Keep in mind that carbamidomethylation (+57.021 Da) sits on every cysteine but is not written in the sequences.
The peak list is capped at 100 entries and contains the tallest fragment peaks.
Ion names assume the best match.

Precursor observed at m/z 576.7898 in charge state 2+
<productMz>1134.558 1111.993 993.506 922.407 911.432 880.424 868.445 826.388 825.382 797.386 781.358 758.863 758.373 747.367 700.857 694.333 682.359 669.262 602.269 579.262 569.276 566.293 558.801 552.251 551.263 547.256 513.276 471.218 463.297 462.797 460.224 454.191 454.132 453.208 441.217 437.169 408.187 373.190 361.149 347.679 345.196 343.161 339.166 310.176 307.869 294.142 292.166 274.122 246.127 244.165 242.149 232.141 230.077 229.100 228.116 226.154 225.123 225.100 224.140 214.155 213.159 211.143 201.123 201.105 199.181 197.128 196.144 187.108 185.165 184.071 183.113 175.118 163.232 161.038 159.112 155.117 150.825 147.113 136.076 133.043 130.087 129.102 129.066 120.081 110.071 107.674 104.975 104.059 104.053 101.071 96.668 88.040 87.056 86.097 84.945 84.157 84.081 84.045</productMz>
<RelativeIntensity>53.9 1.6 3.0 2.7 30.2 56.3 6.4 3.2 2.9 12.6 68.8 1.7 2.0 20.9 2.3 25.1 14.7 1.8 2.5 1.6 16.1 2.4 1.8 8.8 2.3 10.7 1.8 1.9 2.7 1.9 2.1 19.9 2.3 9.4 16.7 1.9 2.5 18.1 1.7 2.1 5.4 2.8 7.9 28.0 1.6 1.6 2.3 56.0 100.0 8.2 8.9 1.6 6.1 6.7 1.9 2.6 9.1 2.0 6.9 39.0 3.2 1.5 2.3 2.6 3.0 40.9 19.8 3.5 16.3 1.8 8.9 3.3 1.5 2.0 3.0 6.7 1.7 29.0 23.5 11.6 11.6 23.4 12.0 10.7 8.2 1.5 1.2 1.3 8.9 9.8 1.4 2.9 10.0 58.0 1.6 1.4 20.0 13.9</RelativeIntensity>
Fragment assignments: 84.05 is Imm-Q-NH3, 84.08 is Imm-K-NH3, 86.10 is Imm-L/I, 87.06 is Imm-N, 88.04 is Imm-D, 101.07 is a1, 104.05 is Imm-M, 129.10 is y1-H2O, 130.09 is y1-NH3, 136.08 is Imm-Y, 147.11 is y1, 214.16 is a2, 224.14 is b2-H2O, 225.12 is b2-NH3, 242.15 is b2, 292.17 is y2-H2O, 310.18 is y2, 339.17 is b3-NH3, 343.16 is int IND, 373.19 is int IQM, 441.22 is y3, 453.21 is b4-H2O, 454.19 is b4-NH3, 471.22 is b4, 551.26 is y4-H2O, 552.25 is y4-NH3, 566.29 is b5-H2O, 569.28 is y4, 682.36 is y5, 797.39 is y6, 911.43 is y7
Top hit: QINDIQMYK - secure, 99%
Modifications: none; Theoretical neutral mass: 1151.5645 Da; Mass error: +0.5 ppm; Intensity explained: 42%; Bond coverage: 7 of 8; Organism: Nematostella vectensis

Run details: The sample was taken from Nematostella vectensis. Enzymatic digestion was performed using trypsin. Data acquired on Q Exactive. Peaks come from MaxQuant's processed lists, in which most multiply charged fragments are given as 1+.